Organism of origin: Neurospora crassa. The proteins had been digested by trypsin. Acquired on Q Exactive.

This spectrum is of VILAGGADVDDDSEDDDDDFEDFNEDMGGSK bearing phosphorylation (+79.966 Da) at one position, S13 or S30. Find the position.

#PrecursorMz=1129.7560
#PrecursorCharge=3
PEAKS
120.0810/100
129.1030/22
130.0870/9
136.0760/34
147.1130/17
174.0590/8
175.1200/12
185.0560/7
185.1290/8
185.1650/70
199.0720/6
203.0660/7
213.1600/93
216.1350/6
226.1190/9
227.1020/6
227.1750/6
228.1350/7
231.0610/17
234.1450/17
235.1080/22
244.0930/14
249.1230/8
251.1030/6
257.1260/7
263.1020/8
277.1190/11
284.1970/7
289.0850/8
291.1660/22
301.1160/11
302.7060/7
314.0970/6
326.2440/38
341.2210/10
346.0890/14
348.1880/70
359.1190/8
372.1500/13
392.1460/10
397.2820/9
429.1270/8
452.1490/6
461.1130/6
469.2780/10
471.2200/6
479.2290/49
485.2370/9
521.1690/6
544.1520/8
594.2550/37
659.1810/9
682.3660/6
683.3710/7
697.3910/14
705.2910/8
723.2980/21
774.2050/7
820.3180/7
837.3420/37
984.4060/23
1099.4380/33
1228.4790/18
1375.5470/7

Ion(s) y4 at 348.1880, y5 at 479.2290 and y6 at 594.2550: match for S13, no match for S30. With the modification at S13, the peptide reads VILAGGADVDDDS[Phospho]EDDDDDFEDFNEDMGGSK.

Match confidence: 0.99
Ion assignments: 120.0810 = F immonium, 129.1030 = y1-H2O, 130.0870 = y1-NH3, 147.1130 = y1, 185.1290 = internal LA, 185.1650 = a2, 203.0660 = internal DD-CO, 213.1600 = b2, 216.1350 = y2-H2O, 227.1750 = internal IL, 231.0610 = internal DD, 234.1450 = y2, 235.1080 = internal DF-CO, 244.0930 = internal NE, 249.1230 = internal FE-CO, 257.1260 = internal AGGA, 263.1020 = internal DF, 277.1190 = internal FE, 291.1660 = y3, 301.1160 = internal GGAD, 326.2440 = b3, 346.0890 = internal DDD, 348.1880 = y4, 359.1190 = internal NED, 392.1460 = internal DFE, 397.2820 = b4, 461.1130 = internal DDDD, 479.2290 = y5, 594.2550 = y6, 697.3910 = b8, 705.2910 = y7-H2O, 723.2980 = y7, 820.3180 = y8-NH3, 837.3420 = y8, 984.4060 = y9, 1099.4380 = y10, 1228.4790 = y11, 1375.5470 = y12